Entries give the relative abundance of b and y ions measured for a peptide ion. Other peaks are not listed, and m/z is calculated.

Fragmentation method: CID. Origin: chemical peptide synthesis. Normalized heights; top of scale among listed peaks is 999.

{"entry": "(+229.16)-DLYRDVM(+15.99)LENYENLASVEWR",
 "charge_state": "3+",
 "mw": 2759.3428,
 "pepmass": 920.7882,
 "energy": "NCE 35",
 "mass": [345.197, 361.198, 446.740, 676.341, 690.855, 747.378, 811.894, 829.408, 860.462, 885.412, 892.473, 893.930, 950.951, 974.505, 1007.493, 1043.012, 1103.548, 1200.583, 1208.584, 1266.611, 1380.703],
 "int": [71, 214, 214, 143, 143, 285, 71, 143, 143, 214, 357, 999, 71, 214, 214, 143, 143, 428, 143, 143, 143],
 "ion": ["b1", "y2", "b5^2", "y5", "b9^2", "y6", "y13^2", "b11^2", "y7", "y14^2", "b5", "b12^2", "b13^2", "y8", "b14^2", "b15^2", "y9", "b18^2", "y19^2", "y10", "b9"]}

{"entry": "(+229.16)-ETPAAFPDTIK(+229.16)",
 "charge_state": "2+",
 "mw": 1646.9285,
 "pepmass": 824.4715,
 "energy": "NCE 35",
 "mass": [359.213, 376.276, 460.260, 489.360, 546.319, 590.407, 594.845, 628.350, 645.369, 699.387, 705.434, 802.487, 846.456, 949.556, 1020.593, 1058.536, 1091.630, 1159.583, 1188.683, 1272.667, 1289.730],
 "int": [220, 230, 330, 70, 20, 689, 10, 170, 30, 390, 30, 999, 410, 260, 120, 490, 50, 50, 529, 90, 130],
 "ion": ["b1", "y1", "b2", "y2", "y8^2", "y3", "y9^2", "b4", "y10^2", "b5", "y4", "y5", "b6", "y6", "y7", "b8", "y8", "b9", "y9", "b10", "y10"]}

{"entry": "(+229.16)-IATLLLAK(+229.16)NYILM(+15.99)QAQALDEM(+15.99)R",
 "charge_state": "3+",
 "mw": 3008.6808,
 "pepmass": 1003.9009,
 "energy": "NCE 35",
 "mass": [641.947, 698.968, 741.507, 750.345, 780.500, 837.042, 854.591, 893.584, 925.628, 949.441, 967.102, 1031.131, 1066.650, 1078.556, 1130.679, 1166.197, 1222.739, 1248.182, 1280.253, 1334.224, 1344.774, 1418.292],
 "int": [200, 200, 400, 200, 999, 999, 400, 400, 200, 400, 400, 200, 200, 400, 400, 400, 400, 599, 999, 400, 200, 200],
 "ion": ["b8^2", "b9^2", "b5", "y6", "b10^2", "b11^2", "b6", "b12^2", "b7", "y8", "b13^2", "b14^2", "b15^2", "y16^2", "b16^2", "b17^2", "b18^2", "y19^2", "b19^2", "y21^2", "b20^2", "b21^2"]}

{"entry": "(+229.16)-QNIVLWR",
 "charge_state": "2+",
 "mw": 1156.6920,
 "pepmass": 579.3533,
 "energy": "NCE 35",
 "mass": [175.119, 343.721, 358.229, 361.198, 472.272, 474.282, 573.351, 585.356, 684.424, 686.435, 797.508, 800.478, 983.588],
 "int": [130, 230, 160, 80, 160, 90, 110, 200, 659, 90, 999, 320, 260],
 "ion": ["y1", "y5^2", "b1", "y2", "b2", "y3", "y4", "b3", "b4", "y5", "b5", "y6", "b6"]}

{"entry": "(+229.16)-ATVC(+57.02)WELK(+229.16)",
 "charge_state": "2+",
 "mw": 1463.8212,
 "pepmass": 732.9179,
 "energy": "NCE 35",
 "mass": [301.207, 376.276, 402.255, 482.760, 489.360, 501.323, 532.294, 582.818, 618.402, 661.354, 804.482, 847.433, 964.512, 976.476, 1063.581, 1089.560, 1164.628],
 "int": [370, 919, 460, 40, 969, 350, 30, 20, 579, 420, 609, 260, 999, 839, 400, 679, 569],
 "ion": ["b1", "y1", "b2", "y5^2", "y2", "b3", "y6^2", "y7^2", "y3", "b4", "y4", "b5", "y5", "b6", "y6", "b7", "y7"]}

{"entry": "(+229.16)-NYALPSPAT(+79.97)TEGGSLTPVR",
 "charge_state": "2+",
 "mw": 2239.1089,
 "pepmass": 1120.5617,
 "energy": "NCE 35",
 "mass": [344.213, 371.240, 458.248, 472.288, 507.276, 578.314, 585.372, 634.798, 672.404, 683.324, 691.398, 729.425, 775.367, 786.447, 788.450, 831.909, 867.427, 875.482, 915.489, 948.959, 972.535, 1016.537, 1043.572, 1197.551, 1224.586, 1268.588, 1325.634, 1365.641, 1452.673, 1454.677, 1549.726, 1568.719, 1655.752, 1662.810, 1733.847, 1768.836, 1869.883, 1896.910],
 "int": [90, 60, 30, 50, 170, 509, 30, 40, 40, 20, 999, 70, 30, 220, 50, 50, 30, 250, 130, 90, 40, 400, 110, 70, 30, 80, 30, 140, 310, 70, 420, 10, 20, 80, 20, 20, 20, 40],
 "ion": ["b1", "y3", "y9^2", "y4", "b2", "b3", "y5", "y12^2", "y6", "y13^2", "b4", "y7", "y15^2", "y8", "b5", "y16^2", "y17^2", "b6", "y9", "y18^2", "b7", "y10", "b8", "y11", "b9", "y12", "b10", "y13", "y14", "b11", "y15", "b13", "b14", "y16", "y17", "b15", "b16", "y18"]}

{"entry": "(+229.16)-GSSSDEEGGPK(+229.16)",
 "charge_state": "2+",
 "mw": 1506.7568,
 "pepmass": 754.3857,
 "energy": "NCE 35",
 "mass": [287.192, 358.711, 374.224, 376.276, 423.232, 461.256, 473.328, 480.745, 530.350, 548.288, 567.777, 587.371, 663.315, 716.414, 792.357, 845.457, 921.400, 960.484, 978.421, 1035.443, 1047.516, 1132.496, 1134.548, 1221.580],
 "int": [60, 10, 80, 90, 30, 70, 250, 20, 130, 50, 20, 500, 999, 280, 200, 609, 420, 100, 110, 270, 90, 20, 110, 20],
 "ion": ["b1", "y5^2", "b2", "y1", "y6^2", "b3", "y2", "y7^2", "y3", "b4", "y9^2", "y4", "b5", "y5", "b6", "y6", "b7", "y7", "b8", "b9", "y8", "b10", "y9", "y10"]}